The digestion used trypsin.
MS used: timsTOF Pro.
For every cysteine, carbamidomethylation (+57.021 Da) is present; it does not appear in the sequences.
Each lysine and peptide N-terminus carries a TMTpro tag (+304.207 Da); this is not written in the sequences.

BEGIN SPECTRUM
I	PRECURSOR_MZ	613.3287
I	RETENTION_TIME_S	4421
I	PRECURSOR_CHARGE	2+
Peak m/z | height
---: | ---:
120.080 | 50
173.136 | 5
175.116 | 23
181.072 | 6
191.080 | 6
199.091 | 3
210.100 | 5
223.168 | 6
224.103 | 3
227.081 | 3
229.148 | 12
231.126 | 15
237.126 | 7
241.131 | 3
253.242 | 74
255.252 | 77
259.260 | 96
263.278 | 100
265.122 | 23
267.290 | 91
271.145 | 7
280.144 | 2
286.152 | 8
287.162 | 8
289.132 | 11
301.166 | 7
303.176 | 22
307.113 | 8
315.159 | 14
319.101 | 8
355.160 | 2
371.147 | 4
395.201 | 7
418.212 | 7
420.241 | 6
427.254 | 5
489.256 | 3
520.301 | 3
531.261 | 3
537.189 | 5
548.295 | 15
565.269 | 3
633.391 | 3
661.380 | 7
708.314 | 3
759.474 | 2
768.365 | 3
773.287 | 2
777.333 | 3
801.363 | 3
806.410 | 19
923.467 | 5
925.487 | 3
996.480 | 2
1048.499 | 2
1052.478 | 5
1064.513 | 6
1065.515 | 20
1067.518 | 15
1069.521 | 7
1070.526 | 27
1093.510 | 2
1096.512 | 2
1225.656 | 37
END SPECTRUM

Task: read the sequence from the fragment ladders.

A precursor at m/z 613.3287 with charge 2+ means a neutral mass of 1224.643 Da.

y series (read from the C-terminus; start 19.018, water plus a proton):
y1 175.116: +156.098 = R
y2 303.176: +128.060 = Q
y4 565.269: +262.093 = a gap that could be D + F, or M + M
y6 806.410: +241.141 = a gap that could be L/I + Q
Intact peptide (MH+) less the final y ion: 419.24 = D with the terminal +304.21

b ladder from the N-terminus, baseline proton = 1.007:
b1 420.241: +419.234 = D with the terminal +304.21
b2 548.295: +128.054 = Q
b3 661.380: +113.085 = L/I
b5 923.467: +262.087 = a gap that could be D + F, or M + M
Subtracting water and the last b ion from MH+: 284.17 = a gap that could be Q + R

These steps get as far as DQL(262.087 Da)QR, leaving the gaps open. L is written for L/I.

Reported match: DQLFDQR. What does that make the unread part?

262.087 = FD (calculated 262.095)
Its calculated mass is 1224.642 Da, and the precursor gives 1224.643.

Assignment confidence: 99%
Labelled peaks: 120.080 immonium F; 175.116 y1; 286.152 y2-17; 303.176 y2; 395.201 y6-17(2+); 420.241 b1; 520.301 a2; 548.295 b2; 565.269 y4; 633.391 a3; 661.380 b3; 806.410 y6; 923.467 b5